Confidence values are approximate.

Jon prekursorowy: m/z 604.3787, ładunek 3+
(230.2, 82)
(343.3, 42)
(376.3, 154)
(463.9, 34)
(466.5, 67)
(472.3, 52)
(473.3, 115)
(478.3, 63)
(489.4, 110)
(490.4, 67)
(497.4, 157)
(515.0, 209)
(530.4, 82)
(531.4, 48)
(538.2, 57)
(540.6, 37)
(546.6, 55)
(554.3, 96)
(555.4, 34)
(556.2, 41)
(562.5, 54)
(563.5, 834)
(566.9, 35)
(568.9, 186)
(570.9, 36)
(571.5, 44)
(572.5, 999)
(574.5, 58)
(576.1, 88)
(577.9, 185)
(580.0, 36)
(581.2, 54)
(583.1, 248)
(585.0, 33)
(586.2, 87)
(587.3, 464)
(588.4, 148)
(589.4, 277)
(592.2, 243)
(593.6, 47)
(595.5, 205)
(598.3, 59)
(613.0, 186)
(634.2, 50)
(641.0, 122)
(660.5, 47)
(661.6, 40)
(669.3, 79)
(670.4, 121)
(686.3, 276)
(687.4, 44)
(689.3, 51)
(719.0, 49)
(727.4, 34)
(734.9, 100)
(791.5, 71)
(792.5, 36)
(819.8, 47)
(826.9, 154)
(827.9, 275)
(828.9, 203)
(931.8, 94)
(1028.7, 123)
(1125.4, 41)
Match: (tmt)-IEDVPPPTK(tmt)K(tmt)
P(correct): 99%
Formula: C75[13C]12H146N15[15N]3O22 | Mass error: -1.7 ppm | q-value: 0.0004 | Source protein: PAX-interacting protein 1 (PAXIP1, Q6ZW49) | Species: Homo sapiens | Observed mass: 1810.114 Da | Residues the ladder does not order: T8-K9
Fragment ions: 563.5 -> y6²⁺, 587.3 -> b3, 686.3 -> b4, 515.0 -> y5²⁺, 613.0 -> y7²⁺, 376.3 -> y1, 588.4 -> b3 13C, 1028.7 -> y5, 670.4 -> y8²⁺, 489.4 -> b7²⁺, 734.9 -> y9²⁺, 554.3 -> y6-H2O²⁺, 931.8 -> y4, 466.5 -> y4²⁺, 472.3 -> b2, 687.4 -> b4 13C, 343.3 -> b1

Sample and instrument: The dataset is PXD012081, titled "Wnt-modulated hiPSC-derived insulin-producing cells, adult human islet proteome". Sample species: Homo sapiens. Recorded for this sample: run type: fraction series; material: hiPSC-derived pancreatic endocrine cells and adult pancreatic islets (mixed in TMT pool); extract: basic pH reversed-phase peptide fraction. Peptides were generated by digestion with trypsin. Instrument: Orbitrap Fusion, CID. Fragments were measured at unit resolution, so match them within 0.5 m/z.